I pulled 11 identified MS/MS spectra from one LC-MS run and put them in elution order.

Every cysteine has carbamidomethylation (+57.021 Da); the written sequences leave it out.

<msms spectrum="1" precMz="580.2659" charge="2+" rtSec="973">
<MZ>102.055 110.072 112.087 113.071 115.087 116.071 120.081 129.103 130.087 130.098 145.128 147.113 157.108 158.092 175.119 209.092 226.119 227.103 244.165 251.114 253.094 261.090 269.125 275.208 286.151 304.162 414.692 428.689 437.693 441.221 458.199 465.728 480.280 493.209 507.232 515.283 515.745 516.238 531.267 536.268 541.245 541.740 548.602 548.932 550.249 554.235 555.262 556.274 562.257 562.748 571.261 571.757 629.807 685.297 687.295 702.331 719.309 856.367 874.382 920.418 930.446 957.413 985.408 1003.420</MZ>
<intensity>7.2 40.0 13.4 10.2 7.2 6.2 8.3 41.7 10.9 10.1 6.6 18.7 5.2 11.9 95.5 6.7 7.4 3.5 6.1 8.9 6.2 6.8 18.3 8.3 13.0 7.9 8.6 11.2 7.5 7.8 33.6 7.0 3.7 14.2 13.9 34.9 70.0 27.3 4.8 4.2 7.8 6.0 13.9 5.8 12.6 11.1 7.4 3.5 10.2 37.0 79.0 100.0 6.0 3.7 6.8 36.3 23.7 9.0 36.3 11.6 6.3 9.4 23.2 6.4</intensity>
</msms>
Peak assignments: 175.119 is y1 | 304.162 is y2 | 441.221 is y3 | 555.262 is y4 | 702.331 is y5 | 874.382 is y7 | 437.693 is y7^2+ | 515.745 is y8^2+ | 286.151 is b2 | 458.199 is b4 | 719.309 is b6 | 856.367 is b7 | 428.689 is b7^2+ | 985.408 is b8 | 493.209 is b8^2+ | 157.108 is y1-18 | 158.092 is y1-17 | 685.297 is y5-17 | 507.232 is y8-17^2+ | 269.125 is b2-17 | 102.055 is a1 | 957.413 is a8 | 571.261 is precursor-18^2+ | 571.757 is precursor-17^2+ | 110.072 is immonium H | 112.087 is immonium R-17 | 120.081 is immonium F
Ranking:
1) ERGDFNHER [99%]
Theoretical neutral mass: 1158.5166 Da
Stretches of unproven order: G3-D4

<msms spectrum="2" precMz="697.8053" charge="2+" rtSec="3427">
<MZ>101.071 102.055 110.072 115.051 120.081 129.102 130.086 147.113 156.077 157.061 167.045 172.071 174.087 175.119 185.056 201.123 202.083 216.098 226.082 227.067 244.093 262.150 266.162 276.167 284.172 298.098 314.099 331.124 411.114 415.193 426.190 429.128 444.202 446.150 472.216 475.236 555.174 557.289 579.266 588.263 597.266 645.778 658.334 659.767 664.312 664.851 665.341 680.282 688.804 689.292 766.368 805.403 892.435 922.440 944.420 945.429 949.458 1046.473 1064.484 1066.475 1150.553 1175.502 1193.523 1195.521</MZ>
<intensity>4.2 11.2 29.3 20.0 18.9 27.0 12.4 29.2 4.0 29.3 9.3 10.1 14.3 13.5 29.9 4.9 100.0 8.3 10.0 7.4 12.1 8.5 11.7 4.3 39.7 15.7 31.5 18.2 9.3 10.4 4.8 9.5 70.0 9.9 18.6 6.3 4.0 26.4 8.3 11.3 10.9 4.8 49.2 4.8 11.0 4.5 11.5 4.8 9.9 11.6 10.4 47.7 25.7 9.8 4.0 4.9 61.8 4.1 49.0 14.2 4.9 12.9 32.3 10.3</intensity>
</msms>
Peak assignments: 147.113 is y1 | 284.172 is y2 | 444.202 is y3 | 557.289 is y4 | 658.334 is y5 | 805.403 is y6 | 892.435 is y7 | 949.458 is y8 | 475.236 is y8^2+ | 1064.484 is y9 | 1193.523 is y10 | 597.266 is y10^2+ | 202.083 is b2 | 331.124 is b3 | 446.150 is b4 | 129.102 is y1-18 | 130.086 is y1-17 | 266.162 is y2-18 | 426.190 is y3-18 | 1046.473 is y9-18 | 588.263 is y10-18^2+ | 645.778 is y11-17^2+ | 185.056 is b2-17 | 314.099 is b3-17 | 429.128 is b4-17 | 174.087 is a2 | 688.804 is precursor-18^2+ | 689.292 is precursor-17^2+ | 216.098 is NE-28 internal | 226.082 is NE-18 internal | 244.093 is NE internal | 298.098 is CH internal | 102.055 is immonium E | 110.072 is immonium H | 120.081 is immonium F
Ranking:
1) SNEDGSFTICHK [99%]
Theoretical neutral mass: 1393.5932 Da
Stretches of unproven order: S1-N2

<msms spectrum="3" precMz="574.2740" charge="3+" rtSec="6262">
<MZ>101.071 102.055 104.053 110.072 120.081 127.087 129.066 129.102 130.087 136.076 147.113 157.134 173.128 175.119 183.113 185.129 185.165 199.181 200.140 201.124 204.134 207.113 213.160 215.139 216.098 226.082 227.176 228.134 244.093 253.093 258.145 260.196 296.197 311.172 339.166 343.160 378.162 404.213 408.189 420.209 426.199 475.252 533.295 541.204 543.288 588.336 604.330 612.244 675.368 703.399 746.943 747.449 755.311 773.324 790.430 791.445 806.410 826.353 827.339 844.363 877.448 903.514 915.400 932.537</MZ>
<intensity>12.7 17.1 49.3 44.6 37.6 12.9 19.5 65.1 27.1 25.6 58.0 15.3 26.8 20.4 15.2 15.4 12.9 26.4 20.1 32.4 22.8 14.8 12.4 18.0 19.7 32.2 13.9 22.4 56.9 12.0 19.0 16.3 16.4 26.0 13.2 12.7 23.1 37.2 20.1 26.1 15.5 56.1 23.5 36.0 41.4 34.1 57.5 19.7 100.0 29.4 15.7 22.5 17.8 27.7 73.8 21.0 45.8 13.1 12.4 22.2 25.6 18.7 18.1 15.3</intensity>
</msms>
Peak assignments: 147.113 is y1 | 404.213 is y4 | 475.252 is y5 | 588.336 is y6 | 675.368 is y7 | 806.410 is y8 | 877.448 is y9 | 773.324 is b8 | 844.363 is b9 | 915.400 is b10 | 129.102 is y1-18 | 130.087 is y1-17 | 258.145 is y2-18 | 541.204 is b5-17 | 612.244 is b6-17 | 755.311 is b8-18 | 826.353 is b9-18 | 827.339 is b9-17 | 101.071 is a1 | 216.098 is ASG internal | 102.055 is immonium E | 104.053 is immonium M
Ranking:
1) QPM[+15.9949]NAASGAAMSLAGAEK [90%]
Theoretical neutral mass: 1719.7920 Da
Stretches of unproven order: Q1-G8, G15-E17

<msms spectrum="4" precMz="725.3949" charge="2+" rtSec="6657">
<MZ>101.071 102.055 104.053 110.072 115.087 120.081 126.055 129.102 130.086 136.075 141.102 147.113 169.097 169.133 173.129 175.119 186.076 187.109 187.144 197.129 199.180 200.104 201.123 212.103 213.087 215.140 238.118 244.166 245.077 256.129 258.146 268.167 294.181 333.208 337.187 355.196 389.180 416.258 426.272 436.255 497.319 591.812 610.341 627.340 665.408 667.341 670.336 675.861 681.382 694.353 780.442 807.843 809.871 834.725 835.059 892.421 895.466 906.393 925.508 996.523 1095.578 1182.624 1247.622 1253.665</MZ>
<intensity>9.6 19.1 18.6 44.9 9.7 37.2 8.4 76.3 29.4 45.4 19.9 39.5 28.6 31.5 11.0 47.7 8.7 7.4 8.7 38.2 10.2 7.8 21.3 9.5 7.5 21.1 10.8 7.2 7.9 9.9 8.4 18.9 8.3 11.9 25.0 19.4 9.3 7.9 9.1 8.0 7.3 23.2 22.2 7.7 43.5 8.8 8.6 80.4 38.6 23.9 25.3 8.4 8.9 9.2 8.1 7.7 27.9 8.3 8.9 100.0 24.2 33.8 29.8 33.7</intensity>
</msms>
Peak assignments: 175.119 is y1 | 416.258 is y3 | 610.341 is y5 | 681.382 is y6 | 780.442 is y7 | 895.466 is y8 | 996.523 is y9 | 1095.578 is y10 | 1182.624 is y11 | 591.812 is y11^2+ | 1253.665 is y12 | 627.340 is y12^2+ | 675.861 is y13^2+ | 197.129 is b2 | 268.167 is b3 | 355.196 is b4 | 670.336 is b7 | 667.341 is y13-17^2+ | 337.187 is b4-18 | 436.255 is b5-18 | 169.133 is a2 | 141.102 is PA-28 internal | 169.097 is PA internal | 173.129 is VT-28 internal | 187.109 is SV internal | 201.123 is VT internal | 238.118 is PAS-18 internal | 256.129 is PAS internal | 258.146 is ASV internal | 101.071 is immonium Q | 110.072 is immonium H
Ranking:
1) VPASVTDVAGHLQR [99%]
Theoretical neutral mass: 1448.7736 Da
Stretches of unproven order: G10-H11, L12-Q13

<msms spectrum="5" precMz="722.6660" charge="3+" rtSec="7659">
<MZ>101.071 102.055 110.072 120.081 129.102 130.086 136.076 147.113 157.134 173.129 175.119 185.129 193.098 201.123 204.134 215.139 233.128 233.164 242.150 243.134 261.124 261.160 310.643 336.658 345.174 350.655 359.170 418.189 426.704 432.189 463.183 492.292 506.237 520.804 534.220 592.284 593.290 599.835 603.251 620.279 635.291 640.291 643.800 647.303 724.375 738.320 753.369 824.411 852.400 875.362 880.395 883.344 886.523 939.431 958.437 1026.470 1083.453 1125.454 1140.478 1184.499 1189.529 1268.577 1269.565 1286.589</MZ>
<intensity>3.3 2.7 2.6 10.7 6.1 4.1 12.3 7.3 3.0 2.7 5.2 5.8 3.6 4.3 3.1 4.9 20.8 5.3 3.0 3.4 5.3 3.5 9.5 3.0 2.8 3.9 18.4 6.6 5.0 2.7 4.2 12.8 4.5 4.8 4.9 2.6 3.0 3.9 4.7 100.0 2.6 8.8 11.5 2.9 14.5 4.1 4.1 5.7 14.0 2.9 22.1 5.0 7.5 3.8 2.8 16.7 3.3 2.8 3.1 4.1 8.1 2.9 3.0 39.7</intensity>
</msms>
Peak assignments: 147.113 is y1 | 640.291 is y5 | 753.369 is y6 | 824.411 is y7 | 939.431 is y8 | 1026.470 is y9 | 1189.529 is y10 | 1286.589 is y11 | 643.800 is y11^2+ | 506.237 is b4 | 620.279 is b5 | 310.643 is b5^2+ | 359.170 is b6^2+ | 880.395 is b7 | 129.102 is y1-18 | 130.086 is y1-17 | 1268.577 is y11-18 | 1269.565 is y11-17 | 635.291 is y11-17^2+ | 603.251 is b5-17 | 350.655 is b6-17^2+ | 432.189 is b7-17^2+ | 592.284 is a5 | 852.400 is a7 | 157.134 is AI-28 internal | 185.129 is AI internal | 233.128 is PY-28 internal | 261.124 is PY internal | 463.183 is PYSD internal | 534.220 is PYSDA internal | 647.303 is PYSDAI internal | 136.076 is immonium Y
Ranking:
1) ARDYNPYPYSDAINTYDK [99%]
Theoretical neutral mass: 2164.9702 Da
Stretches of unproven order: A1-Y4, N14-D17

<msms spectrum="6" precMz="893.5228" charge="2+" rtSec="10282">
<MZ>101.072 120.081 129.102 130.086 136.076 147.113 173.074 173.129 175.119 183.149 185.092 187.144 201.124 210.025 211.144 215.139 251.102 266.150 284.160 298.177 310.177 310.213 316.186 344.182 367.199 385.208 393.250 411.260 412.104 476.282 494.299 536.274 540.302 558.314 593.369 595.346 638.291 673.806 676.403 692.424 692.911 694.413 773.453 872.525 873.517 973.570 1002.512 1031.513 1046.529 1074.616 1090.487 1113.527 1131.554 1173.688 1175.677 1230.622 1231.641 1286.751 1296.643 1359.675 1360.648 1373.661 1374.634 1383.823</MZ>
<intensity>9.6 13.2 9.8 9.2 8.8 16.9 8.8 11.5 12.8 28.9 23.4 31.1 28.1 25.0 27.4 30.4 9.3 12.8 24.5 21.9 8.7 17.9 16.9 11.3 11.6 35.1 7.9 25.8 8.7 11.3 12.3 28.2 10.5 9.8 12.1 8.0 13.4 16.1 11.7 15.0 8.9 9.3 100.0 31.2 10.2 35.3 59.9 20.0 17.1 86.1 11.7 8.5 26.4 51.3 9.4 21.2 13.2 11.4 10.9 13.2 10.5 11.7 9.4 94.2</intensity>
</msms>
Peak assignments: 175.119 is y1 | 476.282 is y4 | 676.403 is y6 | 773.453 is y7 | 872.525 is y8 | 973.570 is y9 | 1074.616 is y10 | 1173.688 is y11 | 1383.823 is y13 | 692.424 is y13^2+ | 201.124 is b2 | 284.160 is b3-18 | 385.208 is b4-18 | 595.346 is b6-18 | 694.413 is b7-18 | 173.129 is a2 | 183.149 is PI-28 internal | 211.144 is PI internal | 298.177 is TVP internal | 310.213 is PIV internal | 411.260 is TPIV internal
Ranking:
1) VTTTPIVTTVPTVTTVR [99%]
Theoretical neutral mass: 1785.0248 Da
Stretches of unproven order: V1-T2, P5-I6, T12-V13, T14-V16

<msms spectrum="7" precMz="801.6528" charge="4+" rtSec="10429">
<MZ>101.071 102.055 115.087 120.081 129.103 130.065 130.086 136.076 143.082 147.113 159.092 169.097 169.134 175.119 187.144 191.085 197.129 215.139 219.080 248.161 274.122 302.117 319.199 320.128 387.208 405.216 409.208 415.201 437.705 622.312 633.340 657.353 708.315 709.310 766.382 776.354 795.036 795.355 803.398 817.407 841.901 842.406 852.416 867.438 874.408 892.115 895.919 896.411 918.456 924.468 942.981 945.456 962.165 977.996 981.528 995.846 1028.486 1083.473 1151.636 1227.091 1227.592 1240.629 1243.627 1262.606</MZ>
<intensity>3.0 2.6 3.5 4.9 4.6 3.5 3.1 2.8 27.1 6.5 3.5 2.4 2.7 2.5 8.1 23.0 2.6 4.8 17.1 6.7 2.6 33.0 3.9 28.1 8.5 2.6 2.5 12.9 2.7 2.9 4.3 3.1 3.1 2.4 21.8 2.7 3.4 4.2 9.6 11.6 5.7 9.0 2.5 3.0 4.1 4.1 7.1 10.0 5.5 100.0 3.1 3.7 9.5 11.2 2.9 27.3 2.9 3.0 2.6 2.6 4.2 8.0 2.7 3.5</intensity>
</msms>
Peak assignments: 147.113 is y1 | 248.161 is y2 | 319.199 is y3 | 817.407 is y8 | 409.208 is y8^2+ | 766.382 is y14^2+ | 895.919 is y17^2+ | 945.456 is y18^2+ | 892.115 is y25^3+ | 924.468 is y26^3+ | 962.165 is y27^3+ | 995.846 is y28^3+ | 219.080 is b2 | 320.128 is b3 | 129.103 is y1-18 | 130.086 is y1-17 | 302.117 is b3-18 | 415.201 is b4-18 | 918.456 is b8-18 | 191.085 is a2 | 169.097 is PA internal | 187.144 is TL-28 internal | 197.129 is TL-18 internal | 215.139 is TL internal | 102.055 is immonium E | 136.076 is immonium Y
Ranking:
1) SMTLPSYRPAPLVSGDLRENMAPANSEATK [90%]
Theoretical neutral mass: 3202.5751 Da
Stretches of unproven order: S1-M2, S6-L12, S14-D16, L17-A22, P23-E27

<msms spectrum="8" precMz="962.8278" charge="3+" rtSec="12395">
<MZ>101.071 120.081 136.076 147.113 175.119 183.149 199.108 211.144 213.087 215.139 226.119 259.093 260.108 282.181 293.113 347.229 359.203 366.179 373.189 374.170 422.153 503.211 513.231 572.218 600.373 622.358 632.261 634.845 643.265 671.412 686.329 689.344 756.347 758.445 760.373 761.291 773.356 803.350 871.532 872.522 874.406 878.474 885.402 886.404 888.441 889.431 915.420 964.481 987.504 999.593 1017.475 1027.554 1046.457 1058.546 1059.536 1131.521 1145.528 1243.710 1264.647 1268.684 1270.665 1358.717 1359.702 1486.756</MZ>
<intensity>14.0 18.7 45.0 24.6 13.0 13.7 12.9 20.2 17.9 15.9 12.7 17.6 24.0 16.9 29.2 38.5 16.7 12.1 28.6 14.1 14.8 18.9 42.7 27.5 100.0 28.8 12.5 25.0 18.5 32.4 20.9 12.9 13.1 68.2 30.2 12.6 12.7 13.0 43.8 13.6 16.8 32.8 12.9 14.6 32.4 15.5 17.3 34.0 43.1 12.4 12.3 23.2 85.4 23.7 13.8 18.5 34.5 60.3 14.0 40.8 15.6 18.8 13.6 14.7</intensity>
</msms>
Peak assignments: 147.113 is y1 | 347.229 is y3 | 600.373 is y6 | 671.412 is y7 | 758.445 is y8 | 871.532 is y9 | 999.593 is y10 | 1243.710 is y12 | 622.358 is y12^2+ | 1358.717 is y13 | 878.474 is y17^2+ | 803.350 is b9 | 1017.475 is b11 | 1131.521 is b12 | 215.139 is y4-17^2+ | 226.119 is b3-18 | 886.404 is b10-18 | 373.189 is PFQ internal | 513.231 is PTAQD internal | 101.071 is immonium Q | 120.081 is immonium F
Ranking:
1) GSVSASEQGTLNPTAQDPFQLSAPGVSLK [90%]
Theoretical neutral mass: 2885.4407 Da
Stretches of unproven order: G1-G9, T10-L11, P13-Q16, P18-F19, P24-V26, S27-L28

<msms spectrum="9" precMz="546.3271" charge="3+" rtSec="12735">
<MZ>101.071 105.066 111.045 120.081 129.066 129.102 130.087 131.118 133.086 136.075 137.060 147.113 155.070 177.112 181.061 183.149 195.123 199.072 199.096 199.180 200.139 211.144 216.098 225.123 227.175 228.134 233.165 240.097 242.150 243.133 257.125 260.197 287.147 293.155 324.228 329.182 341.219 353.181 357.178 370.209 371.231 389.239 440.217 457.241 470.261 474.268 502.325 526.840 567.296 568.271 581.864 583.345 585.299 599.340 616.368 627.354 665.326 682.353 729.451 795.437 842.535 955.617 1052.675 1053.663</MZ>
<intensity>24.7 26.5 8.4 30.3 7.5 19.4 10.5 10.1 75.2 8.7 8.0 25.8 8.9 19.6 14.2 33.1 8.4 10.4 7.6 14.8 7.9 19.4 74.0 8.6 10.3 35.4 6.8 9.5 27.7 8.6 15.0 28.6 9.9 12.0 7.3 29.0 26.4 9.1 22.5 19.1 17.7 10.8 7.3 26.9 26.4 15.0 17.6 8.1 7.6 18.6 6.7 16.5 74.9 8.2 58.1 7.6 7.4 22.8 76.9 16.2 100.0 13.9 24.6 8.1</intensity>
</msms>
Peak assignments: 147.113 is y1 | 260.197 is y2 | 389.239 is y3 | 195.123 is y3^2+ | 502.325 is y4 | 616.368 is y5 | 729.451 is y6 | 842.535 is y7 | 955.617 is y8 | 1052.675 is y9 | 526.840 is y9^2+ | 216.098 is b2 | 329.182 is b3 | 457.241 is b4 | 585.299 is b5 | 682.353 is b6 | 795.437 is b7 | 129.102 is y1-18 | 130.087 is y1-17 | 371.231 is y3-18 | 599.340 is y5-17 | 581.864 is y10-18^2+ | 199.072 is b2-17 | 440.217 is b4-17 | 568.271 is b5-17 | 665.326 is b6-17 | 183.149 is PL-28 internal | 199.180 is LL-28 internal | 200.139 is IN-28 internal | 211.144 is PL internal | 225.123 is LE-18 internal | 227.175 is LL internal | 228.134 is IN internal | 242.150 is QL internal | 243.133 is LE internal | 257.125 is QQ internal | 324.228 is PLL internal | 341.219 is LIN internal | 357.178 is NLE internal | 370.209 is QLQ internal | 470.261 is INLE internal | 101.071 is immonium Q
Ranking:
1) SQLQQPLLINLEIK [99%]
Theoretical neutral mass: 1635.9560 Da
Stretches of unproven order: S1-Q2

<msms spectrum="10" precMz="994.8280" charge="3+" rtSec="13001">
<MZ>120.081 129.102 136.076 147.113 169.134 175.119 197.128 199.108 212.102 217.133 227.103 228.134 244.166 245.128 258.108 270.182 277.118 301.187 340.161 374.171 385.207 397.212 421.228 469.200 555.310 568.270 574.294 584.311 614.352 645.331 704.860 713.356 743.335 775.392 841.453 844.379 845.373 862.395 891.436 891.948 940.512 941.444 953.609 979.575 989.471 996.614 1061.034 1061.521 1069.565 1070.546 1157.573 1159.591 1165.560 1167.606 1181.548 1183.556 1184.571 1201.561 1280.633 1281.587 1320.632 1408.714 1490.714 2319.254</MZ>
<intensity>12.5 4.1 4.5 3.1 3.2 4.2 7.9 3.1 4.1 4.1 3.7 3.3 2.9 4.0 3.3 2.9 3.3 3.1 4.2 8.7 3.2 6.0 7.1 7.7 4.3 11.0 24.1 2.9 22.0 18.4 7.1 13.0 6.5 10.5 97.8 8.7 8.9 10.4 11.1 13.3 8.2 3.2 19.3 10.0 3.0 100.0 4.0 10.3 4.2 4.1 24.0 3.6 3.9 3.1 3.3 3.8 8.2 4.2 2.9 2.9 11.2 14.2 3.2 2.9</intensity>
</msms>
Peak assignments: 175.119 is y1 | 574.294 is y5 | 645.331 is y6 | 841.453 is y8 | 421.228 is y8^2+ | 940.512 is y9 | 1069.565 is y10 | 1408.714 is y13 | 704.860 is y13^2+ | 891.436 is y16^2+ | 1061.034 is y19^2+ | 258.108 is b2 | 862.395 is b7 | 1201.561 is b10 | 245.128 is y2-17 | 1159.591 is y21-17^2+ | 743.335 is b6-18 | 844.379 is b7-18 | 845.373 is b7-17 | 941.444 is b8-18 | 1183.556 is b10-18 | 1281.587 is b11-17 | 169.134 is VP-28 internal | 197.128 is VP internal | 199.108 is TP internal | 212.102 is PN internal | 227.103 is PE internal | 228.134 is NL internal | 277.118 is FE internal | 340.161 is PNQ internal | 374.171 is PFE internal | 469.200 is EPNQ internal | 568.270 is PNQEV internal | 584.311 is PELPF internal | 120.081 is immonium F
Ranking:
1) EQFENLTPELPFEPNQEVPVAPSQSR [90%]
Theoretical neutral mass: 2981.4407 Da
Stretches of unproven order: E1-Q2, F3-T7, P8-L10, P11-E13, P14-Q16, P19-V20, P22-S25

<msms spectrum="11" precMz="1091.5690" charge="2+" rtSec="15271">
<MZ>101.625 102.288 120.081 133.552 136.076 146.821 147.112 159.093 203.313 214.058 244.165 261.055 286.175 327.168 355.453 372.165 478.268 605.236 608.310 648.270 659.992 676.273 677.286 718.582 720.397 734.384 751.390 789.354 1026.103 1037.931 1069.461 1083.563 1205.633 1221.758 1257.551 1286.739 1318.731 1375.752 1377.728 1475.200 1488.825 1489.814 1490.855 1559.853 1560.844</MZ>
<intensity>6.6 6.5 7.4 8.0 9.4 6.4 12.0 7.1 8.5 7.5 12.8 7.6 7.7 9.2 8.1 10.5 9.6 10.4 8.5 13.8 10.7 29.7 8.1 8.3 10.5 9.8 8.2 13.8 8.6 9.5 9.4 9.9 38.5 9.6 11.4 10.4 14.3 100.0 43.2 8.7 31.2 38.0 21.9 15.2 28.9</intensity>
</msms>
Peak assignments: 147.112 is y1 | 478.268 is y4 | 720.397 is y6 | 1205.633 is y11 | 1318.731 is y12 | 1375.752 is y13 | 1488.825 is y14 | 1559.853 is y15 | 605.236 is b5-17 | 676.273 is b6-17 | 789.354 is b7-17 | 372.165 is NWA internal | 136.076 is immonium Y | 159.093 is immonium W | 1560.844 is y15 isotope
Ranking:
1) GYTNWAIGLSVADLIESMLK with an M+1 precursor [90%]
Theoretical neutral mass: 2180.1187 Da
Stretches of unproven order: G1-W5, S10-L14, I15-E16, S17-L19

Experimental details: In terms of species, the sample is from Homo sapiens. Recorded for this sample: material: cell line; strain: OVISE. Proteins were digested with trypsin. Spectra were acquired by HCD fragmentation.